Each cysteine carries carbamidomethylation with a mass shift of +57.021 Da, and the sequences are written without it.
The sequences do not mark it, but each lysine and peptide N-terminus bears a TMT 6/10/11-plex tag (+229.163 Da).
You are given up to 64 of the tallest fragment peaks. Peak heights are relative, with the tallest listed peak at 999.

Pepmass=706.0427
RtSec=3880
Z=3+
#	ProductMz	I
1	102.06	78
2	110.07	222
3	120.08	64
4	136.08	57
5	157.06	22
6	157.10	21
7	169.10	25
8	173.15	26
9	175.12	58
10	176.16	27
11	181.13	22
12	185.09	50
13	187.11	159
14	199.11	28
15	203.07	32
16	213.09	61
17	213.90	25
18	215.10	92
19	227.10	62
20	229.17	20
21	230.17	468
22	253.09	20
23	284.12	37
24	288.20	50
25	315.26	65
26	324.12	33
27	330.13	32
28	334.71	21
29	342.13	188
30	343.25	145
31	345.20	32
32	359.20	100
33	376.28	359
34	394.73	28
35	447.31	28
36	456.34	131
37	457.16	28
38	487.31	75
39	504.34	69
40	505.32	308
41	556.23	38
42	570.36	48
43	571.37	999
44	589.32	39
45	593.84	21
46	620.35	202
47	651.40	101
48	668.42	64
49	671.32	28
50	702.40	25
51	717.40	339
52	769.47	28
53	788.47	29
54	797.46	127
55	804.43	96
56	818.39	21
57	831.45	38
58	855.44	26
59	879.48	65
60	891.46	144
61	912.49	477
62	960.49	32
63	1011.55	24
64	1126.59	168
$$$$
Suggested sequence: LLDPEDVDVSSPDEK
Confidence: secure, 99%
Modified residues: only the fixed ones | Elemental formula: C86[13C]8H152N18[15N]2O34 | Error: +3.5 ppm | Explained intensity: 80% | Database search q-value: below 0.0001 | Neutral mass: 2115.106 Da | Order not fixed by the main ion series: none
Peak labels: 102.06: Imm-E | 157.10: int. SP-CO | 169.10: int. VS-H2O | 185.09: int. SP | 187.11: int. VS | 199.11: int. PE-CO | 213.09: int. DP | 215.10: int. DV | 227.10: int. PE | 230.17: cleaved tag | 315.26: a1 | 324.12: int. DPE-H2O | 330.13: int. DVD | 342.13: int. DPE | 343.25: b1 | 359.20: y4²⁺ | 376.28: y1 | 456.34: b2 | 457.16: int. DPED | 487.31: y2-H2O | 505.32: y2 | 556.23: int. PEDVD | 571.37: b3 | 620.35: y3 | 668.42: b4 | 717.40: y4 | 769.47: a5 | 797.46: b5 | 804.43: y5 | 891.46: y6 | 912.49: b6 | 1011.55: b7 | 1126.59: b8

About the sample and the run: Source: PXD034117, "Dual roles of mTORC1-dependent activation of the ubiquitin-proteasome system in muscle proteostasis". Source organism: Mus musculus. The sample: material: skeletal muscle. The proteins underwent trypsin digestion. Acquired on Q Exactive HF.